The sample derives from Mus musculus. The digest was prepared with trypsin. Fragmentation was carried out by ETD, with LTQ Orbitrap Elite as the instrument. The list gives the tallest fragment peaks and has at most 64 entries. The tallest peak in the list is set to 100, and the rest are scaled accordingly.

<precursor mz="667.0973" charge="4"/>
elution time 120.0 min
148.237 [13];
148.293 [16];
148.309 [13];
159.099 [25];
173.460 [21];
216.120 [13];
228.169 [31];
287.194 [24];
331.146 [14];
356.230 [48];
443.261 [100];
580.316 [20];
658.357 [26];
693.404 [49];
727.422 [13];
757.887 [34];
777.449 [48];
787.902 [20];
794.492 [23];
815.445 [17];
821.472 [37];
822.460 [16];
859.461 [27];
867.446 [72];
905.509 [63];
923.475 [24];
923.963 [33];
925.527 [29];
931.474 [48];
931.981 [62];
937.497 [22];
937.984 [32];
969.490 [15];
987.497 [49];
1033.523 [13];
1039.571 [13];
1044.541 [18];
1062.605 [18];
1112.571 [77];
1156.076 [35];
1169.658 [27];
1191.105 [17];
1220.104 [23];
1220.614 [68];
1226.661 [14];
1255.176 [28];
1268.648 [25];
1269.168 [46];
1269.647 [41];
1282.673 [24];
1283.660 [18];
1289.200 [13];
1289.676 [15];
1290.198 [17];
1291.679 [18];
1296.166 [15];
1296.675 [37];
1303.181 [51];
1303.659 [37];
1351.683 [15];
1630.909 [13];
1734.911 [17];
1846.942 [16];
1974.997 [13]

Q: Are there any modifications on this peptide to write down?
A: Yes, report carbamidomethylation on C10.

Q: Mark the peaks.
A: 287.194 -> z2; 658.357 -> z12(2+); 923.475 -> z16(2+); 987.497 -> z17(2+); 1112.571 -> z19(2+); 1156.076 -> z20(2+); 1220.104 -> z21(2+); 228.169 -> c2; 356.230 -> c3; 443.261 -> c4; 580.316 -> c5; 693.404 -> c6; 821.472 -> c7; 1062.605 -> c9; 1351.683 -> c11; 1033.523 -> c18(2+); 1268.648 -> c22(2+); 1846.942 -> z16+H; 1974.997 -> z17+H

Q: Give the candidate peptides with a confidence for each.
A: IPQSHIQQIC[Carbamidomethyl]ENILTSGENLSRK
ID confidence: very strong